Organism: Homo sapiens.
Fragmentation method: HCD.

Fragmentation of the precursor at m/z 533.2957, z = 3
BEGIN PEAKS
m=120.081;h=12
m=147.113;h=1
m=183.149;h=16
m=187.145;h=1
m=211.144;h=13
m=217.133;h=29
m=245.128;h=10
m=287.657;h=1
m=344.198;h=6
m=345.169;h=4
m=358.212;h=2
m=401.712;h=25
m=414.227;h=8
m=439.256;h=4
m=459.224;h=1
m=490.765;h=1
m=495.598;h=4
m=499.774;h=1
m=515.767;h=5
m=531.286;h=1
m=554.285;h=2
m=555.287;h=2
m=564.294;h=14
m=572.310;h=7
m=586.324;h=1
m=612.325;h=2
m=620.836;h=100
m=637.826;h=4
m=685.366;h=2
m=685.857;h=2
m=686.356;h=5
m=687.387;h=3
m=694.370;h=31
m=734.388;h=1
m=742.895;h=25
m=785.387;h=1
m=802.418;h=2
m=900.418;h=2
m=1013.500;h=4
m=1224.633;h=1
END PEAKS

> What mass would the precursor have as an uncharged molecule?
Multiplying (m/z − 1.00728) by 3 gives a neutral mass of 1596.865 Da.

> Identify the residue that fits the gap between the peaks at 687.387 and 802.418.
Difference 115.031, in line with aspartate (D) (residue mass 115.027).

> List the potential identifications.
LPFPIIDDRNREL
Match confidence: high, 99%

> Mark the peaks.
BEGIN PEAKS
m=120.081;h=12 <immonium F>
m=147.113;h=1 <unassigned>
m=183.149;h=16 <a2>
m=187.145;h=1 <unassigned>
m=211.144;h=13 <b2>
m=217.133;h=29 <int PF-CO>
m=245.128;h=10 <int PF>
m=287.657;h=1 <unassigned>
m=344.198;h=6 <y5++>
m=345.169;h=4 <unassigned>
m=358.212;h=2 <b3>
m=401.712;h=25 <y6++>
m=414.227;h=8 <y10+++>
m=439.256;h=4 <int PIID>
m=459.224;h=1 <y7++>
m=490.765;h=1 <unassigned>
m=495.598;h=4 <y12+++>
m=499.774;h=1 <unassigned>
m=515.767;h=5 <y8++>
m=531.286;h=1 <y4>
m=554.285;h=2 <int PIIDD>
m=555.287;h=2 <unassigned>
m=564.294;h=14 <unassigned>
m=572.310;h=7 <y9++>
m=586.324;h=1 <unassigned>
m=612.325;h=2 <y10-NH3++>
m=620.836;h=100 <y10++>
m=637.826;h=4 <unassigned>
m=685.366;h=2 <y11-H2O++>
m=685.857;h=2 <y11-NH3++>
m=686.356;h=5 <unassigned>
m=687.387;h=3 <y5>
m=694.370;h=31 <y11++>
m=734.388;h=1 <y12-NH3++>
m=742.895;h=25 <y12++>
m=785.387;h=1 <y6-NH3>
m=802.418;h=2 <y6>
m=900.418;h=2 <y7-NH3>
m=1013.500;h=4 <y8-NH3>
m=1224.633;h=1 <unassigned>
END PEAKS